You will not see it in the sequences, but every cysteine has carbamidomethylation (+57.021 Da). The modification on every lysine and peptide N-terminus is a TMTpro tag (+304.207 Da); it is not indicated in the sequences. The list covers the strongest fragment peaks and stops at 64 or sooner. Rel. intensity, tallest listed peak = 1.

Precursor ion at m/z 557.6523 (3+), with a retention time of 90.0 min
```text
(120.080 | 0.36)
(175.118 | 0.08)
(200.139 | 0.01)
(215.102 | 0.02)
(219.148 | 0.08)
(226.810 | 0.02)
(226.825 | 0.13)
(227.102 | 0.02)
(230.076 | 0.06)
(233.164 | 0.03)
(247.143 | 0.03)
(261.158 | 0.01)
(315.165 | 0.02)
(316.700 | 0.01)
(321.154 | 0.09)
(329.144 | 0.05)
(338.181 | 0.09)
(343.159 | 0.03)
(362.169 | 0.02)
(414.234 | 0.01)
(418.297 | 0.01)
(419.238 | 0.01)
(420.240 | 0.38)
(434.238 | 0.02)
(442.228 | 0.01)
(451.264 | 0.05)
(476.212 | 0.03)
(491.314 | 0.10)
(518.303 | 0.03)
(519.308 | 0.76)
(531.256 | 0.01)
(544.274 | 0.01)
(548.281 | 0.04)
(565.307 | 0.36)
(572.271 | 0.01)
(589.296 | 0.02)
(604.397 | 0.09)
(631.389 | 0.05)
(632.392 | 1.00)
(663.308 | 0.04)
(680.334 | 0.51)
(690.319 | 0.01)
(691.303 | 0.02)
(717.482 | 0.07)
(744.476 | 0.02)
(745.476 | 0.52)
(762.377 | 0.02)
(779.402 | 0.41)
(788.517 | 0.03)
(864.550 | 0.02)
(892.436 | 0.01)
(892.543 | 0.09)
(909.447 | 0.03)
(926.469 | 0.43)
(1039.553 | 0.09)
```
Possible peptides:
* DVLLFVDNIYR | confident, 99%
Modified residues: only the fixed ones; Chemical formula: C72[13C]7H124N16[15N]2O21; Calculated monoisotopic mass: 1669.9364 Da; Bonds covered: 10 of 10; Order not shown by the fragments: none
Explained peaks:
- 175.118: y1
- 338.181: y2
- 451.264: y3
- 565.307: y4
- 680.334: y5
- 779.402: y6
- 926.469: y7
- 1039.553: y8
- 420.240: b1
- 519.308: b2
- 632.392: b3
- 745.476: b4
- 892.543: b5
- 321.154: y2-NH3
- 434.238: y3-NH3
- 548.281: y4-NH3
- 663.308: y5-NH3
- 762.377: y6-NH3
- 909.447: y7-NH3
- 491.314: a2
- 604.397: a3
- 717.482: a4
- 864.550: a5
- 215.102: internal VD
- 219.148: internal FV-CO
- 230.076: internal DN
- 233.164: internal LF-CO
- 247.143: internal FV
- 261.158: internal LF
- 329.144: internal VDN
- 343.159: internal DNI
- 362.169: internal FVD
- 442.228: internal VDNI
- 476.212: internal FVDN
- 120.080: immonium F

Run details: Digestion was done with trypsin. The instrument in this experiment was Orbitrap Fusion Lumos.